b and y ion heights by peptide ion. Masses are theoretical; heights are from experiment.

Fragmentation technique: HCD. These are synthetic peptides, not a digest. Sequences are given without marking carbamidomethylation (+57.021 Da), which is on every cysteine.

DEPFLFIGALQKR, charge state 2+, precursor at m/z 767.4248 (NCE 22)
175.119 30 y1
245.077 30 b2
303.214 20 y2
342.130 30 b3
431.272 30 y3
489.198 70 b4
523.329 30 y9++
544.357 30 y4
602.282 140 b5
615.394 40 y5
645.390 999 y11++
672.415 270 y6
709.911 300 y12++
749.350 130 b6
785.499 180 y7
862.435 90 b7
919.456 20 b8
932.568 240 y8
990.493 20 b9
1045.652 50 y9
1103.577 10 b10
1192.720 20 y10
1289.773 30 y11

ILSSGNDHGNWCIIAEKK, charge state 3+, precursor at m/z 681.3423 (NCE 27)
147.113 40 y1
227.175 190 b2
275.208 60 y2
314.207 20 b3
404.250 10 y3
475.287 50 y4
588.372 20 y5
678.348 60 y11++
687.331 10 b7
701.456 20 y6
821.394 50 y14++
861.486 10 y7
864.910 110 y15++
908.426 999 y16++
964.968 180 y17++
1218.630 30 y10
1341.564 10 b12
1355.689 20 y11

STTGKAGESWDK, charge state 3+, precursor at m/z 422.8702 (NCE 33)
147.113 310 y1
189.087 310 b2
262.140 370 y2
268.129 10 y4++
448.219 180 y3
460.727 250 y8++
489.238 350 y9++
503.235 50 b10++
535.251 350 y4
539.762 519 y10++
590.286 70 y11++
664.294 80 y5
721.315 559 y6
792.352 999 y7
920.447 80 y8
977.469 100 y9

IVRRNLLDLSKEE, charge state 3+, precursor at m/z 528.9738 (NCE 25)
148.060 270 y1
213.160 10 b2
263.185 20 b4++
277.103 130 y2
320.206 30 b5++
376.748 10 b6++
405.198 40 y3
433.290 20 b7++
490.804 659 b8++
492.230 40 y4
547.346 200 b9++
590.862 370 b10++
605.314 130 y5
654.909 999 b11++
719.430 340 b12++
720.341 40 y6
833.425 20 y7

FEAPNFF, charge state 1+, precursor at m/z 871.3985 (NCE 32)
166.086 40 y1
277.118 320 b2
313.155 180 y2
348.155 210 b3
427.198 110 y3
445.208 20 b4
524.250 999 y4
559.251 60 b5
595.287 220 y5
706.320 90 b6

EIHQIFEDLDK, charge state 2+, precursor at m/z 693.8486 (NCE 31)
147.113 699 y1
243.134 60 b2
262.140 819 y2
310.150 40 y5++
375.224 839 y3
380.193 889 b3
490.251 759 y4
506.740 20 b8++
508.251 460 b4
572.785 999 y9++
619.293 260 y5
621.336 290 b5
629.327 60 y10++
766.362 649 y6
768.404 110 b6
879.446 809 y7
897.446 60 b7
1007.504 380 y8
1012.473 200 b8
1125.557 40 b9
1144.563 160 y9
1240.584 30 b10

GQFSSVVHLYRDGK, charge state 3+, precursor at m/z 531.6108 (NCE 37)
147.113 40 y1
186.087 909 b2
204.134 160 y2
319.161 50 y3
333.156 40 b3
376.208 20 y6++
444.738 679 y7++
475.262 140 y4
494.272 300 y8++
543.806 110 y9++
587.322 250 y10++
630.838 440 y11++
638.326 579 y5
704.373 310 y12++
751.410 799 y6
842.416 10 b8
888.469 999 y7
987.537 420 y8
1086.605 60 y9
1173.637 70 y10
1260.670 30 y11

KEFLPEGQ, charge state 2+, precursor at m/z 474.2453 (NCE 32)
147.076 500 y1
204.098 569 y2
258.145 370 b2
308.179 30 b5++
333.140 90 y3
405.213 170 b3
430.193 999 y4
518.297 869 b4
543.277 80 y5
615.350 60 b5
744.393 210 b6
801.414 120 b7

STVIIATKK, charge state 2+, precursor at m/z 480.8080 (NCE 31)
147.113 120 y1
189.087 330 b2
275.208 110 y2
288.155 200 b3
337.234 30 y6++
376.255 150 y3
386.768 170 y7++
401.239 110 b4
437.292 60 y8++
447.293 380 y4
514.324 20 b5
560.377 829 y5
673.461 999 y6
772.529 619 y7
873.577 20 y8

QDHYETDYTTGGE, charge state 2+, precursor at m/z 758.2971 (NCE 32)
148.060 999 y1
205.082 849 y2
244.093 150 b2
262.103 559 y3
363.151 609 y4
381.152 290 b3
445.170 180 b7++
464.199 130 y5
526.701 100 b8++
544.215 190 b4
577.225 50 b9++
627.262 40 y6
673.258 270 b5
774.305 180 b6
889.332 769 b7
972.379 50 y9
1052.396 400 b8
1135.443 230 y10
1153.443 140 b9

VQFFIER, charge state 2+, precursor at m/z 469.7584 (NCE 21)
175.119 20 y1
228.134 669 b2
304.162 40 y2
356.195 10 y5++
375.203 70 b3
417.246 60 y3
420.224 100 y6++
564.314 170 y4
711.382 999 y5
839.441 50 y6

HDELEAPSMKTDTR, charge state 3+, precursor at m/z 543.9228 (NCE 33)
175.119 120 y1
253.093 230 b2
276.167 999 y2
310.672 30 y5++
312.635 20 b5++
348.153 10 b6++
376.192 20 y6++
382.136 100 b3
391.194 40 y3
419.708 40 y7++
468.234 250 y8++
492.241 250 y4
495.220 140 b4
503.753 110 y9++
568.274 20 y10++
620.336 230 y5
624.262 310 b5
624.816 40 y11++
677.801 240 b12++
689.338 50 y12++
695.299 410 b6
746.851 80 y13++
751.377 130 y6
792.352 20 b7
838.409 180 y7
879.384 80 b8
935.461 240 y8
1006.499 50 y9
1010.425 40 b9
1135.541 40 y10

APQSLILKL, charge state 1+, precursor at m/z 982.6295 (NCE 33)
169.097 72 b2
260.197 278 y2
297.156 206 b3
373.281 144 y3
384.188 515 b4
486.365 113 y4
497.272 999 b5
599.449 72 y5
610.356 855 b6
686.481 82 y6
723.440 216 b7
814.540 21 y7
851.535 103 b8
911.592 72 y8